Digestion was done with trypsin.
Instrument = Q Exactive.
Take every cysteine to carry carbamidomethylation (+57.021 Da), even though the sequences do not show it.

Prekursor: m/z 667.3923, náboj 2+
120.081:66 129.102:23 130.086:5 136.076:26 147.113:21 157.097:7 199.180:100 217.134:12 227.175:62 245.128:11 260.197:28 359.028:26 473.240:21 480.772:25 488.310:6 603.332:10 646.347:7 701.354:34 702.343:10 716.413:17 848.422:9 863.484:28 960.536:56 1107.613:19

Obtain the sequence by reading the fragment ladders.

Since the precursor at m/z 667.3923 has charge 2+, its neutral mass is 1332.770 Da.

y series, reading in from the C-terminus, initial value water plus a proton (19.018):
y1 147.113: +128.095 = K
y2 260.197: +113.084 = L/I
y4 488.310: +228.113 = a mass that would fit D + L/I, or E + V, or M + P
y5 603.332: +115.022 = D
y6 716.413: +113.081 = L/I
y7 863.484: +147.071 = F
y8 960.536: +97.052 = P
y9 1107.613: +147.077 = F
What remains between the final y ion and the whole peptide (MH+)? 226.16 = tentatively L/I + L/I

Sequence with mass gaps: <226.16>FPFLD<228.113>LK. Read L as L or I.

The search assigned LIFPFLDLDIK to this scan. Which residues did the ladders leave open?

226.16 = LI (calculated 226.168)
228.113 = LD (calculated 228.111)
The whole peptide comes to 1332.769 Da, against 1332.770 measured.

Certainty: 0.99
Annotation: 120.081 -> imm F, 129.102 -> y1-H2O, 130.086 -> y1-NH3, 147.113 -> y1, 199.180 -> a2, 217.134 -> int FP-CO, 227.175 -> b2, 245.128 -> int FP, 260.197 -> y2, 473.240 -> int PFLD, 480.772 -> y8++, 488.310 -> y4, 603.332 -> y5, 716.413 -> y6, 863.484 -> y7, 960.536 -> y8, 1107.613 -> y9